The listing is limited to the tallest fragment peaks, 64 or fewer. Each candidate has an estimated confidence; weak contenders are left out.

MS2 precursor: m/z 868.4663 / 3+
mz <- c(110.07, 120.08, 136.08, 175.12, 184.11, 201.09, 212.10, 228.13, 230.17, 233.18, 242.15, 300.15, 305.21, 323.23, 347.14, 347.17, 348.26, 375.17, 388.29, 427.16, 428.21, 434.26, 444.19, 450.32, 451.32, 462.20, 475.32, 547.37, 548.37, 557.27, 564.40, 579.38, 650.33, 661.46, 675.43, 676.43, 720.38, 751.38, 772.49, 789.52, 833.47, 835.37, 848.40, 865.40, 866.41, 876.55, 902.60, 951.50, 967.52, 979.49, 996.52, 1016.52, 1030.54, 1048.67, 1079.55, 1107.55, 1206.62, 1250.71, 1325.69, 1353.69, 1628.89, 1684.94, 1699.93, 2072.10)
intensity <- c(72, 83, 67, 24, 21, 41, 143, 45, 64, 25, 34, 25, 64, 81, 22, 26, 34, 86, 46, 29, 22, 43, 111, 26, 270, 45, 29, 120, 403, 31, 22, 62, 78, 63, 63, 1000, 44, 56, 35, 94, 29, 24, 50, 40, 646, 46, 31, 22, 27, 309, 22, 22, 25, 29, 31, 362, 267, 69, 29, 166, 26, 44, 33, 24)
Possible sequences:
#1 [TMTpro]-ETDTDIQVFPNYSIPQK[TMTpro], 0.99
PTMs: a TMTpro tag on the N-terminus and a TMTpro tag on K17; Elemental formula: C105[13C]14H185N23[15N]4O37; Mass error: -0.2 ppm; Matched intensity: 70%; Protein: tRNA (guanine(27)-N(2))-dimethyltransferase (Trmt1l, Q496Z9); Residues: 224-240; Residues whose order the peaks leave open: T2-D3, P10-Y12
Peak labels:
676.43	y3
866.41	b5
1107.55	b7
979.49	b6
451.32	y1
1206.62	b8
1353.69	b9
212.10	internal PN
789.52	y4
375.17	internal PNY
120.08	imm F
650.33	b3
1250.71	y8
136.08	imm Y
305.21	intact tag
579.38	y2
751.38	b4
848.40	b5-H2O
876.55	y5
228.13	internal QV
462.20	internal PNYS
434.26	b1
772.49	y4-NH3
242.15	internal IQ
1079.55	a7
1325.69	a9
951.50	a6
184.11	internal PN-CO

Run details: Sample species: Rattus norvegicus. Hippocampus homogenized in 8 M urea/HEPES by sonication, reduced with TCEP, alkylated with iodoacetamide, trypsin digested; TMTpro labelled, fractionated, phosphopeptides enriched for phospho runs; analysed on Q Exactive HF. Experimental condition: material: hippocampus; time: young adult (8 weeks old at start); tmt mix: ethanol gavage and water gavage rats; fraction: 23. The sample was digested using trypsin. What were the spectra measured on? Q Exactive HF.